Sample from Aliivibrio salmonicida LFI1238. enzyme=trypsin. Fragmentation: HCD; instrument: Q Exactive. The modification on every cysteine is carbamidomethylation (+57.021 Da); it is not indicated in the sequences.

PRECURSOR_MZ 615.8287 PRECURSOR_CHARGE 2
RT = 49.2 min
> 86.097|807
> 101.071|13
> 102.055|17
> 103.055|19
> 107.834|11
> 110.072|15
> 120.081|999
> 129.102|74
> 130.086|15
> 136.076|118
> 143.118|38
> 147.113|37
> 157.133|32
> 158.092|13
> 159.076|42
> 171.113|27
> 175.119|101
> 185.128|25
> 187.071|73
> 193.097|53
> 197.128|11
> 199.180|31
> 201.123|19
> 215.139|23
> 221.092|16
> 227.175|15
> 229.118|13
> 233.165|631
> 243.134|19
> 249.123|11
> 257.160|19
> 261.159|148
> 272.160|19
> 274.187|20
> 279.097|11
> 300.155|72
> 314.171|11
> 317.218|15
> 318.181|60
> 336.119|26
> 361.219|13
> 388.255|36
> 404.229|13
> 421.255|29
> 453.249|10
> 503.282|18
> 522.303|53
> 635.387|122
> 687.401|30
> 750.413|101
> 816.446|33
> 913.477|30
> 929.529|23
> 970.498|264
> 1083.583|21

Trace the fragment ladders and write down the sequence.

Converting the precursor at m/z 615.8287 (2+) to neutral mass gives 1229.643 Da.

From a start of water plus a proton (19.018), the y ions read from the C-terminal end:
y1 175.119: +156.101 = R
y2 274.187: +99.068 = V
y3 421.255: +147.068 = F
y4 522.303: +101.048 = T
y5 635.387: +113.084 = L/I
y6 750.413: +115.026 = D
y7 913.477: +163.064 = Y
y8 970.498: +57.021 = G
y9 1083.583: +113.085 = L/I
Gap between the last y ion and the whole peptide (MH+): 147.07 = F

b series, N-terminal residue first, counted from a proton (1.007):
b2 261.159: +260.152 = tentatively F + L/I, order unknown
b3 318.181: +57.022 = G

Calculated mass 1229.644 Da; matched peptide FLGYDLTFVR. The masses do not tell L from I, so that choice is not read from the ladders.

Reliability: 99%
Marked peaks:
175.119 → y1
274.187 → y2
421.255 → y3
522.303 → y4
635.387 → y5
750.413 → y6
913.477 → y7
970.498 → y8
1083.583 → y9
261.159 → b2
318.181 → b3
158.092 → y1-NH3
257.160 → y2-NH3
404.229 → y3-NH3
233.165 → a2
143.118 → int(LG-CO)
171.113 → int(LG)
193.097 → int(GY-CO)
197.128 → int(LT-H2O)
201.123 → int(DL-CO)
215.139 → int(LT)
221.092 → int(GY)
229.118 → int(DL)
249.123 → int(TF)
279.097 → int(YD)
336.119 → int(GYD)
86.097 → imm. L/I
120.081 → imm. F
136.076 → imm. Y
Probable second peptide in the scan: DAILEAIDAGIK/2 at m/z 614.84, with y1 147.113, b2 187.071, b3 300.155, y3 317.218, y4 388.255, y5 503.282, y7 687.401, y8 816.446, y9 929.529